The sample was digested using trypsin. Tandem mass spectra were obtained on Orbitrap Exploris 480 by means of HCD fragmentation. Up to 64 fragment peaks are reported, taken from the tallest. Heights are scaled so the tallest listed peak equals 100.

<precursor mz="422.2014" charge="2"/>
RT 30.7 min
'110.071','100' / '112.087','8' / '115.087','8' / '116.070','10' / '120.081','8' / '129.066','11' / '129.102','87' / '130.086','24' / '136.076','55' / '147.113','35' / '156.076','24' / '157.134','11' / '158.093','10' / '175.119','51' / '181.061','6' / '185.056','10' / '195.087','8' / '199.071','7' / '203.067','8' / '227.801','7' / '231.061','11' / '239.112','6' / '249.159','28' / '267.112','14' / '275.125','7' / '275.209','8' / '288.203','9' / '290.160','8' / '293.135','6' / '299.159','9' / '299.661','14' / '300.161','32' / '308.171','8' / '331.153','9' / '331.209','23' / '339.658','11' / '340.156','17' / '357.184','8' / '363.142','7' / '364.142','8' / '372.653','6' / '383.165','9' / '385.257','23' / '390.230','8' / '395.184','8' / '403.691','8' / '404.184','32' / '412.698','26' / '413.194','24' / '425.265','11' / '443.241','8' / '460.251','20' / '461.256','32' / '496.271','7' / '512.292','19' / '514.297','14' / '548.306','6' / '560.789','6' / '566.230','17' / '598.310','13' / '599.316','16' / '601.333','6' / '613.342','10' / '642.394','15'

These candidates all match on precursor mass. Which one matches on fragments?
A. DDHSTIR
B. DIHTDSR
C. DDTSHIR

C
Counting the matched b and y ions gives 4 for A, 1 for B and 6 for C.

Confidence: very strong
Fragment ions: 110.071 immonium H, 175.119 y1, 413.194 prec-H2O²⁺, 512.292 y4, 231.061 b2, 425.265 y3, 613.342 y5, 158.093 y1-NH3, 288.203 y2, 203.067 a2, 112.087 immonium R-NH3